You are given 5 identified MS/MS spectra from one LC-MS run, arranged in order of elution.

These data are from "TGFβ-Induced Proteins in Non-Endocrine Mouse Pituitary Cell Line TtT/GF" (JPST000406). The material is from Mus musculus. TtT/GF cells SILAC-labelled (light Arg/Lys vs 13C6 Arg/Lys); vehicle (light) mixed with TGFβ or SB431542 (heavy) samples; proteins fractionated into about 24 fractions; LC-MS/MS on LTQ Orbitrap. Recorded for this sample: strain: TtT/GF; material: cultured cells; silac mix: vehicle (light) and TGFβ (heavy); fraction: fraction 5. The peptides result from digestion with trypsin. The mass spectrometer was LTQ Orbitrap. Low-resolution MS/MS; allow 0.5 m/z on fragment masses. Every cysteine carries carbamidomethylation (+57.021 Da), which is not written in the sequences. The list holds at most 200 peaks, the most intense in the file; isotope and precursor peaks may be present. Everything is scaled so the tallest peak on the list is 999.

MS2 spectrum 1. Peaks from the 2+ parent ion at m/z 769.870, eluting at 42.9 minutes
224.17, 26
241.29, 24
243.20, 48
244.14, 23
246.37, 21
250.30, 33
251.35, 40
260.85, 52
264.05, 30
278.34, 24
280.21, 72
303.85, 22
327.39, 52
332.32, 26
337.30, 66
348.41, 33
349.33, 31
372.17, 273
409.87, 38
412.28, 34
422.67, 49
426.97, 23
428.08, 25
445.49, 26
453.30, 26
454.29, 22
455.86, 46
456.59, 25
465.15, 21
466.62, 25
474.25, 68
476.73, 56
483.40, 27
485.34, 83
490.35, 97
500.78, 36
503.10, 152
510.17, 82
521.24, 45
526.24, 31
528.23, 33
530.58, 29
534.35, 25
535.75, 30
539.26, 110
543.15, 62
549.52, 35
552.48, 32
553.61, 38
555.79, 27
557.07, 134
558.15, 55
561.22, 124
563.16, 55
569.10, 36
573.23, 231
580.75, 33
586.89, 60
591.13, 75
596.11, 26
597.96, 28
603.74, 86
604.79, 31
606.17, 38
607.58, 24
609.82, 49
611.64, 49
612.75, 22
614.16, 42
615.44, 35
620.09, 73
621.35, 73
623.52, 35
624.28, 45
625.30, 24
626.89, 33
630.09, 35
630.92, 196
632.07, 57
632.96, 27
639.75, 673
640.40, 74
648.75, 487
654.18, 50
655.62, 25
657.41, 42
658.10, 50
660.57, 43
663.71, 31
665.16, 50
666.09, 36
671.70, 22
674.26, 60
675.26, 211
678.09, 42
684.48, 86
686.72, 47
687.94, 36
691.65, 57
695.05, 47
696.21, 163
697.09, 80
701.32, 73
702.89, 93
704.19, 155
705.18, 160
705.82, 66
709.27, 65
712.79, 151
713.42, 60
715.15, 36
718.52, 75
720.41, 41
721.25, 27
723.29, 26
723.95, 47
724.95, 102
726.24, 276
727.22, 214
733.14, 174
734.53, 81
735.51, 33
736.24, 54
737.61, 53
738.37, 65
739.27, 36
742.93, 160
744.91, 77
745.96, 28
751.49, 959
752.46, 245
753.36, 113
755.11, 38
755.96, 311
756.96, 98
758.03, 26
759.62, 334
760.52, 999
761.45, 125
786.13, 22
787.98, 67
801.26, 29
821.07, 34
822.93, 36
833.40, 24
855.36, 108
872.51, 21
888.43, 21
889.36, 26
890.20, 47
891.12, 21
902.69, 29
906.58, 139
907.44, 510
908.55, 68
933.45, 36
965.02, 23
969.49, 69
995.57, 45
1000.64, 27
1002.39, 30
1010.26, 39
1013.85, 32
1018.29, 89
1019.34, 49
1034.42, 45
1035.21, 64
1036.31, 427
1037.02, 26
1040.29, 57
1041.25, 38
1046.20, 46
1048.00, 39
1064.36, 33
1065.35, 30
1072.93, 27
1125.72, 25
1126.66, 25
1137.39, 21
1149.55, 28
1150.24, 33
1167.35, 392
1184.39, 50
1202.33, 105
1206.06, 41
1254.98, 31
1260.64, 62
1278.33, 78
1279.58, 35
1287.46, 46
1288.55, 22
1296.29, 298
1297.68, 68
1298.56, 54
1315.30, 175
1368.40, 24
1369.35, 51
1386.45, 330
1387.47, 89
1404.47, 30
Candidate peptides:
- IEEMEMTNSHLAK[Label:13C(6)] (very strong)
Organism: Mus musculus
Order not fixed by the main ion series: I1-E2, M6-T7
Explained peaks:
  224.17 y2
  474.25 y4
  561.22 y5
  675.26 y6
  907.44 y8
  1036.31 y9
  1167.35 y10
  1296.29 y11
  648.75 y11^2
  372.17 b3
  503.10 b4
  1202.33 b10
  1315.30 b11
  1386.45 b12
  1018.29 y9-H2O
  639.75 y11-H2O^2
  614.16 b5-H2O
  1184.39 b10-H2O
  760.52 precursor-H2O^2
  908.55 y8 iso1
  1387.47 b12 iso1

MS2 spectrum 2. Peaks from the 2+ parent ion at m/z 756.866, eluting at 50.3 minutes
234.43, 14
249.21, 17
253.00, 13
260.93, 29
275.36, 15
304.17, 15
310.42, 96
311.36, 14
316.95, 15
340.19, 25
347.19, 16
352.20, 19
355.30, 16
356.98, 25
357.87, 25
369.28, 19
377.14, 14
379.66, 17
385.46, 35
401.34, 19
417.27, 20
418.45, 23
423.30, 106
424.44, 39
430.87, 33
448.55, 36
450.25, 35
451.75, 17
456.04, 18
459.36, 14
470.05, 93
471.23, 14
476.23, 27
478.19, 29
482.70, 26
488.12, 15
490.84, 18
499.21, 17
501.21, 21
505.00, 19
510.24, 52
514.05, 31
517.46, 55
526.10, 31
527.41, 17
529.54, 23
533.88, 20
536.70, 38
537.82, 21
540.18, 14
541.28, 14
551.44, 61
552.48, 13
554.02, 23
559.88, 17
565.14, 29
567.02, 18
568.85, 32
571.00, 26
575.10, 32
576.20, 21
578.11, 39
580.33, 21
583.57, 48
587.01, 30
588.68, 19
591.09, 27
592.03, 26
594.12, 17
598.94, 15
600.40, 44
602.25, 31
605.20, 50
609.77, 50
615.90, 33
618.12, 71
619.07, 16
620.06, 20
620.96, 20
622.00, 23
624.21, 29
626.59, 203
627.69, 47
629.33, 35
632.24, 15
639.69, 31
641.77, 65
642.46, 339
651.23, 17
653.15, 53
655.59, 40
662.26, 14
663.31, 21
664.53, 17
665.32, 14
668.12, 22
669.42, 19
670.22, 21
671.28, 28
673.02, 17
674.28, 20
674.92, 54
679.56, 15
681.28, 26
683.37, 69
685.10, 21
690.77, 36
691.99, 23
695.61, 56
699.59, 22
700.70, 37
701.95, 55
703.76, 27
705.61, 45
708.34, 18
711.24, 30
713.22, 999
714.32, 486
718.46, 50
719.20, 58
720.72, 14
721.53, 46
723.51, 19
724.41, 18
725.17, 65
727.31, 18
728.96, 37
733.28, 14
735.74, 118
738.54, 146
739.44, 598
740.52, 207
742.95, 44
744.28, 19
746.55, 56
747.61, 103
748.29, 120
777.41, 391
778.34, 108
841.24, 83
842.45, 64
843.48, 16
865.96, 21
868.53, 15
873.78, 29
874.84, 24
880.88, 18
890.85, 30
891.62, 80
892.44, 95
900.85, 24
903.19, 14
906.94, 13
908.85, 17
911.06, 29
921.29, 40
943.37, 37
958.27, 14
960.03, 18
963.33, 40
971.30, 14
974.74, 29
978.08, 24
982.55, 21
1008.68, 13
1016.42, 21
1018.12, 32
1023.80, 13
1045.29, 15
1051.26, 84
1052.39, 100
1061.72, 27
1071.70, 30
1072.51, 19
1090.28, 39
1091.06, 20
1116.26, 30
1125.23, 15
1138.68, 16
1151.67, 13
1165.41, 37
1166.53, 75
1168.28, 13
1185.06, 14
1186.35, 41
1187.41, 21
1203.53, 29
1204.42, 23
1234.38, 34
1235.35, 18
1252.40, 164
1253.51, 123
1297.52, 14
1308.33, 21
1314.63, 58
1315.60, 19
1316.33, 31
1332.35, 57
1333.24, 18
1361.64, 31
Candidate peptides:
- FLSNCNPEQLER[Label:13C(6)] (very strong)
Organism: Mus musculus
Order not fixed by the main ion series: F1-L2, S3-N4, P7-E8, E11-R12
Explained peaks:
  310.42 y2
  423.30 y3
  551.44 y4
  777.41 y6
  891.62 y7
  1051.26 y8
  1252.40 y10
  1203.53 b10
  605.20 b5-NH3
  1314.63 b11-H2O
  747.61 precursor-H2O^2
  424.44 y3 iso1
  552.48 y4 iso1
  778.34 y6 iso1
  1204.42 b10 iso1
  1253.51 y10 iso1

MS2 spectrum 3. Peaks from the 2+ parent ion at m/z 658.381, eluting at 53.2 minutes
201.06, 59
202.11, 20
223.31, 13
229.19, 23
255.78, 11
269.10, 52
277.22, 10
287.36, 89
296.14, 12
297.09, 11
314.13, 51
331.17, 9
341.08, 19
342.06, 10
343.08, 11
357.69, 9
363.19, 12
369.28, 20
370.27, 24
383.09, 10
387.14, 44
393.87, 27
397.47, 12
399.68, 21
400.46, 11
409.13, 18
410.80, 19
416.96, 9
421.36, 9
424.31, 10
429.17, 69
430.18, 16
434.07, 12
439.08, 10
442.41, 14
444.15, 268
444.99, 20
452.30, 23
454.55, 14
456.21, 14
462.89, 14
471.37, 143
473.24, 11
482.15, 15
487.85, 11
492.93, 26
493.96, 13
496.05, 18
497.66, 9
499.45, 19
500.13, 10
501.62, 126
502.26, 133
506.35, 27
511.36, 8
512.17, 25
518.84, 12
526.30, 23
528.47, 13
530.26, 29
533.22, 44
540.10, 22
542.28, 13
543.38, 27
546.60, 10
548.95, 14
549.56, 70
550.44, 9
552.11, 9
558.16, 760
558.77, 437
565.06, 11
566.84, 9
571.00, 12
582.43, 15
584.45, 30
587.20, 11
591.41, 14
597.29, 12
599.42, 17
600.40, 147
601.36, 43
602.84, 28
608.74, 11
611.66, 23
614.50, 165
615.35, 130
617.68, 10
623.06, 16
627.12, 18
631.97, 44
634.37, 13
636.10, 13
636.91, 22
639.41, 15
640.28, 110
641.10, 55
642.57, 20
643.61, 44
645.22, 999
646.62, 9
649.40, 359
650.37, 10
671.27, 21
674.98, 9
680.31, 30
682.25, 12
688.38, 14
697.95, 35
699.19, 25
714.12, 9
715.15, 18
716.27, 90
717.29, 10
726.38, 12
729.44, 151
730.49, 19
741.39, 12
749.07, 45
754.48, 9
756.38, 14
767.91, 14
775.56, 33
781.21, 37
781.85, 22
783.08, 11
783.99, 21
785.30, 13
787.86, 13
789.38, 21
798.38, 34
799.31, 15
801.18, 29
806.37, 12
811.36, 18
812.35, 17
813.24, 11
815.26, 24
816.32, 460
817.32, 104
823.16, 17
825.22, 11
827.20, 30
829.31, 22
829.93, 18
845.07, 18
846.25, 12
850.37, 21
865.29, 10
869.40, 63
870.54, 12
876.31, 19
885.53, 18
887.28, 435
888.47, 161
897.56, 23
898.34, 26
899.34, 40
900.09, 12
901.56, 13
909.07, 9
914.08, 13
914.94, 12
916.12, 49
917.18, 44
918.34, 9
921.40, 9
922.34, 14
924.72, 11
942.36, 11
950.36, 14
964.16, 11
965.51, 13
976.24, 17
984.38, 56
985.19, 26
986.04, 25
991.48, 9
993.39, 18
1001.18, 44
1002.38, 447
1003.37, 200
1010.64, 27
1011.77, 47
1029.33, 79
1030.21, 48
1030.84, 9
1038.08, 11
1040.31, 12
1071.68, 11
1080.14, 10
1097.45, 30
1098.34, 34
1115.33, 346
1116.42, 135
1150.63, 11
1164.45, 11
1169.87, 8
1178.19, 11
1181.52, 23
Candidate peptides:
- SLLDASEEAIK[Label:13C(6)]K[Label:13C(6)] (very strong)
Organism: Mus musculus
Order not fixed by the main ion series: S1-L2, A9-I10
Explained peaks:
  287.36 y2
  471.37 y4
  600.40 y5
  729.44 y6
  816.32 y7
  887.28 y8
  444.15 y8^2
  1002.38 y9
  502.26 y9^2
  1115.33 y10
  558.16 y10^2
  201.06 b2
  314.13 b3
  429.17 b4
  716.27 b7
  1029.33 b10
  269.10 y2-H2O
  798.38 y7-H2O
  869.40 y8-H2O
  984.38 y9-H2O
  1097.45 y10-H2O
  827.20 b8-H2O
  898.34 b9-H2O
  649.40 precursor-H2O^2
  430.18 b4 iso1
  601.36 y5 iso1
  717.29 b7 iso1
  730.49 y6 iso1
  799.31 y7-H2O iso1
  817.32 y7 iso1
  870.54 y8-H2O iso1
  888.47 y8 iso1
  985.19 y9-H2O iso1
  1003.37 y9 iso1
  1030.21 b10 iso1
  1116.42 y10 iso1

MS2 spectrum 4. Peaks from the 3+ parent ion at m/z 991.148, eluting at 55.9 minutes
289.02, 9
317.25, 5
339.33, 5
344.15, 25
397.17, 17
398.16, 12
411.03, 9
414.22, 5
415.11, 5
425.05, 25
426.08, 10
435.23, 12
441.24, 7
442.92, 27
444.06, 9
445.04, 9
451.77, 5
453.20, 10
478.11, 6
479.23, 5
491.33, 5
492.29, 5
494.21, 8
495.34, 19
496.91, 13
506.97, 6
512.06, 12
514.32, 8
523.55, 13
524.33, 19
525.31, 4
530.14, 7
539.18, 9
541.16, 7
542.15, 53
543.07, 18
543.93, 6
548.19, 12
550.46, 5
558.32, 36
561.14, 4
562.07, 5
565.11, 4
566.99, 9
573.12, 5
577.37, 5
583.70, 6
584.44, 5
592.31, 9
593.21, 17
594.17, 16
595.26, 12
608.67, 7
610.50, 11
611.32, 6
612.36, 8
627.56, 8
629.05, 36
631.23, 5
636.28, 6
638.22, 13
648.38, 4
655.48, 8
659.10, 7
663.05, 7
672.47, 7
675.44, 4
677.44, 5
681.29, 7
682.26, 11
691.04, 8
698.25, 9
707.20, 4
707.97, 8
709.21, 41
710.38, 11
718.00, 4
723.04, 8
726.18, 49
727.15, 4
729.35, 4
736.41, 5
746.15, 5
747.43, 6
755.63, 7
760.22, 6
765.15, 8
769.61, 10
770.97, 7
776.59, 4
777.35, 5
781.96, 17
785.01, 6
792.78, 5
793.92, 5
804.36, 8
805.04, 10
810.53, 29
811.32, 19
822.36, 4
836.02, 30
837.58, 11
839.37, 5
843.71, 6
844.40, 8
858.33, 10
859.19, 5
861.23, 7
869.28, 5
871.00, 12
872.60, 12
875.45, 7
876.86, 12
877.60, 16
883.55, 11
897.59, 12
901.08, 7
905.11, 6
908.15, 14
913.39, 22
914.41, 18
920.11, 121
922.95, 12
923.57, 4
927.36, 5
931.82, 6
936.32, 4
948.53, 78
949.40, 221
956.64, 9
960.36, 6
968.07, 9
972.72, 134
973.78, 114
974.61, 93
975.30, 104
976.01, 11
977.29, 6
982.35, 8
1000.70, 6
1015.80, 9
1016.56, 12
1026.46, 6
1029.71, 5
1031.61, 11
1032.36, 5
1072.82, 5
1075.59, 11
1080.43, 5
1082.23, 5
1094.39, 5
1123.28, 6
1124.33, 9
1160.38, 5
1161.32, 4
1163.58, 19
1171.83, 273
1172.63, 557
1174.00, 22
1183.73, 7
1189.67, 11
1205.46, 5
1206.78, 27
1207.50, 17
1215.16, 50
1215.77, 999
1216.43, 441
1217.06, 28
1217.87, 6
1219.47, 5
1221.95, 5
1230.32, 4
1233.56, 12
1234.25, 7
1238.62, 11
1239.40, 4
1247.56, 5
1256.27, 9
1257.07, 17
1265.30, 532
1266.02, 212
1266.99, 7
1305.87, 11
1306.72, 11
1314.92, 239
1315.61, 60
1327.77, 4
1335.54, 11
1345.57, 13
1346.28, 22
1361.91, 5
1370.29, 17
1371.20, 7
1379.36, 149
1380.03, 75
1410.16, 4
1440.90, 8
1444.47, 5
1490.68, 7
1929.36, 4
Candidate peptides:
- TLEVVSPSQSVTGSAGHTPYYQSPTDEK[Label:13C(6)] (very strong)
Organism: Mus musculus
Order not fixed by the main ion series: T1-L2, S8-S10, V11-K28
Explained peaks:
  972.72 y18^2
  1171.83 y22^2
  1215.77 y23^2
  1265.30 y24^2
  1314.92 y25^2
  1379.36 y26^2
  920.11 y26^3
  344.15 b3
  442.92 b4
  542.15 b5
  629.05 b6
  726.18 b7
  1216.43 y10-NH3
  425.05 b4-H2O
  709.21 b7-NH3
  913.39 a9
  426.08 b4-H2O iso1
  444.06 b4 iso1
  543.07 b5 iso1
  710.38 b7-NH3 iso1
  727.15 b7 iso1

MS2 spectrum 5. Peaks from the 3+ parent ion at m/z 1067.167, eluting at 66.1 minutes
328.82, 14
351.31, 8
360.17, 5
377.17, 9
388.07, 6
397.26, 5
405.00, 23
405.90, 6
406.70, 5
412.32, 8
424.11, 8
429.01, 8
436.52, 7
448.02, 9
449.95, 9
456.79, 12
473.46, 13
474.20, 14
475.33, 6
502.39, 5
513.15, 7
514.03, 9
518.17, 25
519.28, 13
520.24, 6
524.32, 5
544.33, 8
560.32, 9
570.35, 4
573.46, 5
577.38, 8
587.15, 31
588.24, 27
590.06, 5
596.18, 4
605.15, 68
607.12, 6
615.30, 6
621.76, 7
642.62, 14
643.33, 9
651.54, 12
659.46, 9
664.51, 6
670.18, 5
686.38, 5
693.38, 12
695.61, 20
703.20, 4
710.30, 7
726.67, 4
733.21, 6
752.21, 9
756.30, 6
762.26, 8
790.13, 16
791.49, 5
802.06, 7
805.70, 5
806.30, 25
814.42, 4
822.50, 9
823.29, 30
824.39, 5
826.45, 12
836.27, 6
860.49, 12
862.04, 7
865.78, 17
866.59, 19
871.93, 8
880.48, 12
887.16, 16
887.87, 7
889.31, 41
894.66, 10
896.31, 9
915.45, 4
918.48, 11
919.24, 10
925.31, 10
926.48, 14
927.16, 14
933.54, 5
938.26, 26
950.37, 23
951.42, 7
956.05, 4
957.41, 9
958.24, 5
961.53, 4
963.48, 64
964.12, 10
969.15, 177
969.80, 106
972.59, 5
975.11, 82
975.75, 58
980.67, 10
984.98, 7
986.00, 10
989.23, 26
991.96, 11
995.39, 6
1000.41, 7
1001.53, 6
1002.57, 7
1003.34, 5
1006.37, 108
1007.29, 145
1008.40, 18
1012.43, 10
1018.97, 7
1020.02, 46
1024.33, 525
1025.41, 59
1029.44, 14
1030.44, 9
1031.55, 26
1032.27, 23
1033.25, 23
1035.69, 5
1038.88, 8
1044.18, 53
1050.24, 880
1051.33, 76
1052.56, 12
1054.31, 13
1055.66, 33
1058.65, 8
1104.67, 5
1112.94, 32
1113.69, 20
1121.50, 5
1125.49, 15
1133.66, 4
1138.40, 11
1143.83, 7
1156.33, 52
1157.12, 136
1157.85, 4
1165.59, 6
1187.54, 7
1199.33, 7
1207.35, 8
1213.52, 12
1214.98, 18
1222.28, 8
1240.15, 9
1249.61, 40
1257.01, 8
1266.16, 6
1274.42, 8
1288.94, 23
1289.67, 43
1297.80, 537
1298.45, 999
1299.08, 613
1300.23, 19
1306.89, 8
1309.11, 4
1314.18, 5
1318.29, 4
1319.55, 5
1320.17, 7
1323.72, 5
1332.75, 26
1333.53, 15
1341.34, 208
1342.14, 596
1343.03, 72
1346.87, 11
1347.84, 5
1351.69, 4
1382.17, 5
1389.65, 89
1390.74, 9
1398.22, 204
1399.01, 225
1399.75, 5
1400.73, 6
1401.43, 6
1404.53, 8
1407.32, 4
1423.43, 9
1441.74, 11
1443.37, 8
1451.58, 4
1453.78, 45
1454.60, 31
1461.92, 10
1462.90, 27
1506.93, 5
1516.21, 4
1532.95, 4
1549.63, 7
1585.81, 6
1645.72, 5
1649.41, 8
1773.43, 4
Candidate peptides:
- LYQLSPADSGEYVCQVAGSSHPEHEASFK[Label:13C(6)] (very strong)
Organism: Mus musculus
Order not fixed by the main ion series: L1-Q3, A7-S9, Y12-V16, A17-G18, S19-H21, P22-K29
Explained peaks:
  950.37 y8
  1389.65 y13
  1020.02 y18^2
  1112.94 y20^2
  1249.61 y23^2
  1298.45 y24^2
  1341.34 y25^2
  405.00 b3
  518.17 b4
  605.15 b5
  1032.27 b10
  969.80 b18^2
  1332.75 y25-H2O^2
  1399.01 b26-NH3^2
  975.11 y27^3 or b9
  1398.22 y26^2 or b26-H2O^2
  405.90 b3 iso1
  951.42 y8 iso1
  1390.74 y13 iso1